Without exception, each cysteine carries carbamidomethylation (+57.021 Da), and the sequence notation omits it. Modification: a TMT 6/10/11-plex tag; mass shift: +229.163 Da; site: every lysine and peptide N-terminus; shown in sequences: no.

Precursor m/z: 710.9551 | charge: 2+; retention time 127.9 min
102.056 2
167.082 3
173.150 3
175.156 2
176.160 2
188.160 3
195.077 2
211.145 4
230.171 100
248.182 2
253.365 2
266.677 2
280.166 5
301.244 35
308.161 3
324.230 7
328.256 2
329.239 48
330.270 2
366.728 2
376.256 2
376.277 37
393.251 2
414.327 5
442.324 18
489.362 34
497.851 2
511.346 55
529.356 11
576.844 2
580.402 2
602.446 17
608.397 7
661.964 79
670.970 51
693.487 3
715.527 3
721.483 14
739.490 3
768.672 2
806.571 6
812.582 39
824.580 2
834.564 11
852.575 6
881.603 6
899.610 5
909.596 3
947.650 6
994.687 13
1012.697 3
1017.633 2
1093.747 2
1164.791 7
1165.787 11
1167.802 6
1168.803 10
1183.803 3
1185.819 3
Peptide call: VLS[Phospho]PLIIK
Match confidence: 99%
PTMs: phosphorylation on S3; Formula: C59[13C]8H120N11[15N]2O17P; Calculated monoisotopic mass: 1419.8872 Da; Share of listed intensity explained: 74%; Bonds covered: 7 of 7; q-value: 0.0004; Protein match: E3 ubiquitin-protein ligase RNF169 (Rnf169, E9Q7F2); Location: 388-395; Organism: Mus musculus; Neutral mass: 1419.896 Da
What each peak is: 211.145 int. PL; 230.171 tag ion; 301.244 a1; 324.230 int. PLI; 329.239 b1; 376.277 y1; 414.327 a2; 442.324 b2; 489.362 y2; 497.851 y7-H3PO4++; 511.346 b3-H3PO4; 602.446 y3; 608.397 b4-H3PO4; 661.964 precursor-H3PO4++; 715.527 y4; 721.483 b5-H3PO4; 812.582 y5; 834.564 b6-H3PO4; 881.603 y6-H3PO4; 947.650 b7-H3PO4; 994.687 y7-H3PO4

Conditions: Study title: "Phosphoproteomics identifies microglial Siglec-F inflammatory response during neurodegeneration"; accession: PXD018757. The origin of the sample is Mus musculus. Conditions of this sample: method: TMT labelled, phosphopeptide enrichment, LC-MS/MS. Protease for the digest: trypsin. Which fragmentation method? HCD.